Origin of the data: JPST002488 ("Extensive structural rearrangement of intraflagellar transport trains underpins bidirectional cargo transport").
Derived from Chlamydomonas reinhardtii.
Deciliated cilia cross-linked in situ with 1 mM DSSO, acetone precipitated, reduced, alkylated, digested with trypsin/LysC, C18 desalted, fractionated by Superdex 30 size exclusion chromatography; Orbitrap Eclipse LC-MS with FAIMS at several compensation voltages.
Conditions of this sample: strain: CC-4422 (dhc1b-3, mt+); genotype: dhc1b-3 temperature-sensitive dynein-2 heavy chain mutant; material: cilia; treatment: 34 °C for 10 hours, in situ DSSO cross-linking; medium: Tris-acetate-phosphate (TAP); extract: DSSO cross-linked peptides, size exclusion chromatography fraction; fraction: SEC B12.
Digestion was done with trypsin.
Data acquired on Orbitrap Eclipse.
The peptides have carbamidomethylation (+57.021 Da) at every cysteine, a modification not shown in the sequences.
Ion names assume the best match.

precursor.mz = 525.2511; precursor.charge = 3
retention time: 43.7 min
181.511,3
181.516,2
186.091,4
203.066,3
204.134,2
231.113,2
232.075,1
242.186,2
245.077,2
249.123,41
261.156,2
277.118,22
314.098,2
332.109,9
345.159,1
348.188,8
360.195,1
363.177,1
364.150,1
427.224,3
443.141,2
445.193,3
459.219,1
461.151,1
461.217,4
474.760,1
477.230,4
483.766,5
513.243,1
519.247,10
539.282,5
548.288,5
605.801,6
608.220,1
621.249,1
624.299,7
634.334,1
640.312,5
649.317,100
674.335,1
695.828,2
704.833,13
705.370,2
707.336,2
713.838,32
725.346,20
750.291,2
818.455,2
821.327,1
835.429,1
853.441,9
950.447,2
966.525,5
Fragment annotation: y12^2+ (649.32) | a2 (249.12) | y13^2+ (713.84) | b2 (277.12) | y7 (725.35) | y13-H2O^2+ (704.83) | p-H2O^3+ (519.25) | y8 (853.44) | ESD internal (332.11) | y4 (348.19) | y6 (624.30) | y11^2+ (605.80) | y9^2+ (483.77) | y9 (966.53) | y10^2+ (548.29) | y12-H2O^2+ (640.31) | y10-H2O^2+ (539.28) | y5 (477.23) | SD internal (203.07) | y8^2+ (427.22) | SDEL internal (445.19) | y3 (261.16) | DE internal (245.08) | y7-H2O (707.34) | y2 (204.13) | ESD-H2O internal (314.10) | LK internal (242.19) | b8 (950.45) | y7^2+ (363.18) | y9-H2O^2+ (474.76) | ESDE internal (461.15) | y5-H2O (459.22) | y8-H2O (835.43) | b5 (608.22) | b3 (364.15)
Best match: FESDELKTFESGGK
Estimated confidence: 99%
Modifications: none | Backbone bonds with an ion: 12 of 13 | Organism: Chlamydomonas reinhardtii | Residues the ladder does not order: G13-K14